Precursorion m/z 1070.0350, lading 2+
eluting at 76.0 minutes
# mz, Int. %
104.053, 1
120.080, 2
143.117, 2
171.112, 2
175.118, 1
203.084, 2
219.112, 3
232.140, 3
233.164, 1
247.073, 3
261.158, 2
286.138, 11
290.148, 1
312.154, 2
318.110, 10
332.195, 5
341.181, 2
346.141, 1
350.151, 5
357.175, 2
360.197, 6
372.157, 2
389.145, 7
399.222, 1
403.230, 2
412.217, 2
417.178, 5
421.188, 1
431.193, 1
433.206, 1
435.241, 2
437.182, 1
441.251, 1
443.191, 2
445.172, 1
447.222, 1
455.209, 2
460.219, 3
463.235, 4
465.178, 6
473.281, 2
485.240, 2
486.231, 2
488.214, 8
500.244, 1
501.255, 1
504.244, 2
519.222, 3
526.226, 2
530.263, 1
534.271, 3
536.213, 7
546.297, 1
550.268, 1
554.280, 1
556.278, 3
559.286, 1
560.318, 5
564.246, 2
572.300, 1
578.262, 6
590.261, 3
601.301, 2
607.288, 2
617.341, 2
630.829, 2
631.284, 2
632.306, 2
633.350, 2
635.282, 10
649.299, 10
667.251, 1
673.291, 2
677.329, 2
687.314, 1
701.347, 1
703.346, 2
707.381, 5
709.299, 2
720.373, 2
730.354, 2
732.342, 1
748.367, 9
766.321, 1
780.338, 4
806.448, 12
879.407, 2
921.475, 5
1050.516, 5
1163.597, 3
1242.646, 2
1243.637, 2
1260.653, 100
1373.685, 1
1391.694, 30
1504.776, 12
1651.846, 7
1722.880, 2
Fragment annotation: 1260.65 = y11, 1391.69 = y12, 806.45 = y7, 1504.78 = y13, 286.14 = b3, 635.28 = b6, 318.11 = int DMA, 748.37 = b7, 488.21 = b5, 1651.85 = y14, 465.18 = int DMAF, 360.20 = y3, 921.48 = y8, 417.18 = b4, 707.38 = y6, 350.15 = int MAF, 560.32 = y5, 332.20 = int AFL, 1050.52 = y9, 463.24 = int MAFL, 232.14 = y2, 247.07 = int DM, 460.22 = a5, 219.11 = int AF, 1163.60 = y10, 1243.64 = y11-NH3, 261.16 = int FL, 473.28 = y4, 1242.65 = y11-H2O, 203.08 = int MA, 171.11 = b2, 720.37 = a7, 120.08 = imm(F), 455.21 = int PIED, 607.29 = a6, 143.12 = a2, 1722.88 = y15, 630.83 = y11²⁺, 730.35 = b7-H2O, 879.41 = b8, 175.12 = y1, 554.28 = int PIEDV, 1373.69 = y12-H2O, 104.05 = imm(M), 701.35 = int PIEDVF, 233.16 = int FL-CO, 346.14 = int VDM
Peptide candidates:
1. AVDMAFLMPIEDVFSIQGR, 0.99
Molecular formula: C96H151N23O28S2
Theoretical neutral mass: 2138.0540 Da
Precursor error: +0.7 ppm
Share of listed intensity explained: 74%
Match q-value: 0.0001
Measured neutral mass: 2138.055 Da

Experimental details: Origin (species): Vibrio cholerae O1 biovar El Tor str. N16961. Sample conditions: material: cell lysate immunoprecipitate; genotype: wild type with SPA-tagged vcdP over-expression plasmid; treatment: anti-FLAG pull-down; medium: LB; time: mid-log phase. The sample was digested using trypsin. Which instrument and fragmentation? Q Exactive Plus and HCD.